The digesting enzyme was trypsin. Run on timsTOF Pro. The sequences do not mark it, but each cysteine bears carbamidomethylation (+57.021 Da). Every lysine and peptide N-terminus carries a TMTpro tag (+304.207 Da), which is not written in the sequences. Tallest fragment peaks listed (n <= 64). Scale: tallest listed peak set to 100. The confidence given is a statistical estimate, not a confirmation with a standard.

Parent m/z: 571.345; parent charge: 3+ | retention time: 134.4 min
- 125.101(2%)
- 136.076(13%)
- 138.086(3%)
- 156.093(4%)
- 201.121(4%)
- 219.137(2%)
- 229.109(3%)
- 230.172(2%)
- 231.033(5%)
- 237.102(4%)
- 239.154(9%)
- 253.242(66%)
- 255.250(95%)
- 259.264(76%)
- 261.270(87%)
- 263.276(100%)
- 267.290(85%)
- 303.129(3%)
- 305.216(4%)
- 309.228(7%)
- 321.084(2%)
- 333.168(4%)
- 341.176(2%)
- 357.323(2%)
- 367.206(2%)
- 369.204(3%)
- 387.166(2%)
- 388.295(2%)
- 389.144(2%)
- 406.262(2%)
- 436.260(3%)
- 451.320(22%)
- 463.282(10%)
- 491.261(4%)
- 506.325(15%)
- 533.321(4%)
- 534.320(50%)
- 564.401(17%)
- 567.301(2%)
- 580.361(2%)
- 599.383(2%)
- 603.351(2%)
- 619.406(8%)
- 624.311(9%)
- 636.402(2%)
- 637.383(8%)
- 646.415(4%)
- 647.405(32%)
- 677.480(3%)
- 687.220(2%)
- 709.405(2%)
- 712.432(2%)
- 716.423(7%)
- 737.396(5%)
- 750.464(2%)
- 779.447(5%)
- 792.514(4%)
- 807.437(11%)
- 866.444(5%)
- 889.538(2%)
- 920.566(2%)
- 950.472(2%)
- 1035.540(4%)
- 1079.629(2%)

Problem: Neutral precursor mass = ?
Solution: By the relation M = (m/z − 1.00728) × 3, M is 1711.013 Da.

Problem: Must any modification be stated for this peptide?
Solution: None.

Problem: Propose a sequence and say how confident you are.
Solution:
1) TGAICLDILK: 99%

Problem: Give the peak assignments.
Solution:
- 451.32: y1
- 564.40: y2
- 677.48: y3
- 792.51: y4
- 533.32: y6^2
- 436.26: y9^3
- 406.26: b1
- 463.28: b2
- 534.32: b3
- 647.41: b4
- 807.44: b5
- 1035.54: b7
- 506.33: a3
- 619.41: a4
- 305.22: cleaved tag